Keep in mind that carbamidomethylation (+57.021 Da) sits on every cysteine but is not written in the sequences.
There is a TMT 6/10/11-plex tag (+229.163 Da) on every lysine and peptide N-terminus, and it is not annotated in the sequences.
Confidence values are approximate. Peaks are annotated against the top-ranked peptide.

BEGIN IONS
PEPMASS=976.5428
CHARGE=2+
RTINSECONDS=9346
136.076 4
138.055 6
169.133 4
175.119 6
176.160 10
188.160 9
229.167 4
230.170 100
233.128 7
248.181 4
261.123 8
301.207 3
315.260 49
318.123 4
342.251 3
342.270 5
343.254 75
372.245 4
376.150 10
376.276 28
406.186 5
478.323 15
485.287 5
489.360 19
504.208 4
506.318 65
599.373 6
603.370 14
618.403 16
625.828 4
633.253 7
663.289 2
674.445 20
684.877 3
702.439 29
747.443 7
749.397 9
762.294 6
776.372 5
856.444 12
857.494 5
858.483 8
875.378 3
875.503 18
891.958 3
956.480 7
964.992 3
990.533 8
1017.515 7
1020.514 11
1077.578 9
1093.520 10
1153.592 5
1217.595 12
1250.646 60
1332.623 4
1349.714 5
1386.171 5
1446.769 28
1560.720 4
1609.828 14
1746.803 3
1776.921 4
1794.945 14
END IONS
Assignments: 376.28 = y1, 489.36 = y2, 618.40 = y3, 747.44 = y4, 875.50 = y5, 990.53 = y6, 1153.59 = y7, 1250.65 = y8, 625.83 = y8++, 1349.71 = y9, 1446.77 = y10, 1609.83 = y11, 343.25 = b1, 506.32 = b2, 603.37 = b3, 702.44 = b4, 1077.58 = b7, 857.49 = y5-H2O, 858.48 = y5-NH3, 315.26 = a1, 478.32 = a2, 674.45 = a4, 233.13 = internal-YP-CO, 261.12 = internal-YP, 376.15 = internal-PYD, 504.21 = internal-PYDQ, 633.25 = internal-PYDQE, 762.29 = internal-PYDQEE, 136.08 = immonium Y, 230.17 = intact tag
Shortlist:
* IYPVPYDQEELK (confidence 0.99)
Modifications: only the fixed ones | Calculated monoisotopic mass: 1951.0708 Da | Matched intensity: 76% | Bonds covered: 11 of 11 | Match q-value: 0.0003 | From protein: UDP-glucuronosyltransferase 1A6 (UGT1A6, P19224) | Organism: Homo sapiens | Neutral mass: 1951.071 Da

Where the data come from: Biological source: Homo sapiens. The sample: material: lung tissue; clinical group: never-smoker lung adenocarcinoma without EGFR or ALK alteration; extract: tryptic peptides, high-pH reversed-phase fraction, global proteome; fraction: 18. Protease for the digest: trypsin. Instrument = Q Exactive; fragmentation = HCD.